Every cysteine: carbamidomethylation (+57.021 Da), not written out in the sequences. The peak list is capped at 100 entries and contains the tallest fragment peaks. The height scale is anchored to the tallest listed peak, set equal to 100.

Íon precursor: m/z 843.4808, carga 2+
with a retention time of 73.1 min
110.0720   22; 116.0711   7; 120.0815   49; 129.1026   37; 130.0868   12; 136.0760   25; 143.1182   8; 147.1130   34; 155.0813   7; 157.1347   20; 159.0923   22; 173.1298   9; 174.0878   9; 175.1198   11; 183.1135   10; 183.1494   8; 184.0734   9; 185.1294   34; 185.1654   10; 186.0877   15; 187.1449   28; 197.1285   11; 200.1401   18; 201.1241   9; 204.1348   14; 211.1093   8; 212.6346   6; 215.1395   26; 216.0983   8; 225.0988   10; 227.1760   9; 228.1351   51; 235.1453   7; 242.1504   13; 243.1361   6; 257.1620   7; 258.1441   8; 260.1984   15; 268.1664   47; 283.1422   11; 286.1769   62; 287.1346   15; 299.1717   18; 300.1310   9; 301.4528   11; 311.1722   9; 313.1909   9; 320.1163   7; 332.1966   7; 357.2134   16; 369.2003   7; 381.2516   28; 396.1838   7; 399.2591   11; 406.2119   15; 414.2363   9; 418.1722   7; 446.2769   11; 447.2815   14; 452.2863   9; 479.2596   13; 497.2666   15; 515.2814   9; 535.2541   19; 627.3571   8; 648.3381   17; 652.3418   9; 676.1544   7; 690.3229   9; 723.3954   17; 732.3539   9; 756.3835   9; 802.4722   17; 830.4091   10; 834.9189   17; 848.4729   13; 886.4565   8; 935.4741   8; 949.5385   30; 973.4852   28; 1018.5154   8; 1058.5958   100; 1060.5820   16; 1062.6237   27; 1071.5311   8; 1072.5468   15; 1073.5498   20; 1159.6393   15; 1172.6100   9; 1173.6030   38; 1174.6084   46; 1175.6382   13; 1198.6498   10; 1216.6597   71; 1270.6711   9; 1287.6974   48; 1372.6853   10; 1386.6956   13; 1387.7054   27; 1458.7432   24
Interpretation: AITIAGTPLSIIECVK, probability 0.99
Modified residues: only the fixed ones
Molecular formula: C75H132N18O23S
Calculated mass: 1684.9433 Da
Intensity explained: 35%
Bond coverage: 10 of 15
Protein: Pcbp2 protein (pcbp2, Q7ZVK5)
Observed mass: 1684.947 Da
Labelled peaks: 147.1130 [y1], 406.2119 [y3], 535.2541 [y4], 648.3381 [y5], 1058.5958 [y9], 1159.6393 [y10], 1216.6597 [y11], 1287.6974 [y12], 185.1294 [b2], 286.1769 [b3], 399.2591 [b4], 129.1026 [y1-H2O], 130.0868 [y1-NH3], 1198.6498 [y11-H2O], 1270.6711 [y12-NH3], 268.1664 [b3-H2O], 381.2516 [b4-H2O], 452.2863 [b5-H2O], 157.1347 [a2], 242.1504 [int. IAG]

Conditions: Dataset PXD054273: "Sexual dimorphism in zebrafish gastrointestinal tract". Species: Danio rerio. Recorded for this sample: material: gastrointestinal tract. The protein sample was treated with trypsin for digestion. MS/MS on Q Exactive HF, fragmentation by HCD.